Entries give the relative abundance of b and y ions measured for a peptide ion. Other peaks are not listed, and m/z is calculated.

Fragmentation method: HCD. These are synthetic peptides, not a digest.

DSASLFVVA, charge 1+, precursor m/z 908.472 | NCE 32
189.1234 16 y(2)
203.0663 33 b(2)
274.1034 33 b(3)
361.1354 59 b(4)
474.2195 95 b(5)
621.2878 100 b(6)
720.3563 49 b(7)

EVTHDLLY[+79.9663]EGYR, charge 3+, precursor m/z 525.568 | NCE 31
175.1190 32 y(1)
229.1183 17 b(2)
338.1823 10 y(2)
395.2037 66 y(3)
440.6837 5 y(6) 2+
524.2463 57 y(4)
526.2285 19 b(8) 2+
582.2518 10 b(5)
673.7925 6 y(10) 2+
695.3359 18 b(6)
767.2760 100 y(5)
808.4199 11 b(7)
880.3600 15 y(6)
993.4442 5 y(7)
1108.4711 6 y(8)

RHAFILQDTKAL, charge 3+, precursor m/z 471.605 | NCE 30
132.1019 8 y(1)
183.1059 5 b(3) 2+
203.1390 6 y(2)
256.6400 33 b(4) 2+
294.1673 7 b(2)
313.1821 20 b(5) 2+
331.2340 13 y(3)
338.1872 2 y(6) 2+
365.2044 27 b(3)
369.7241 8 b(6) 2+
394.7292 5 y(7) 2+
432.2816 18 y(4)
433.7534 2 b(7) 2+
451.2713 2 y(8) 2+
491.2669 3 b(8) 2+
512.2728 99 b(4)
547.3086 26 y(5)
625.3569 100 b(5)
641.3568 5 b(11) 2+
675.3672 27 y(6)
738.4410 26 b(6)
788.4512 17 y(7)
901.5353 2 y(8)

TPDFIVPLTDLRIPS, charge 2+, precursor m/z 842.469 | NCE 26
199.1077 2 b(2)
203.1026 6 y(2)
314.1347 7 b(3)
461.2031 19 b(4)
472.2878 2 y(4)
506.2953 2 y(9) 2+
555.8295 2 y(10) 2+
574.2871 33 b(5)
585.3719 10 y(5)
673.3555 41 b(6)
684.8797 2 b(12) 2+
700.3988 2 y(6)
741.4218 8 b(13) 2+
791.9456 2 y(14) 2+
801.4465 3 y(7)
914.5306 2 y(8)
1011.5833 100 y(9)
1099.5670 2 b(10)
1110.6517 30 y(10)
1223.7358 9 y(11)
1370.8042 2 y(12)
1481.8362 3 b(13)
1485.8312 2 y(13)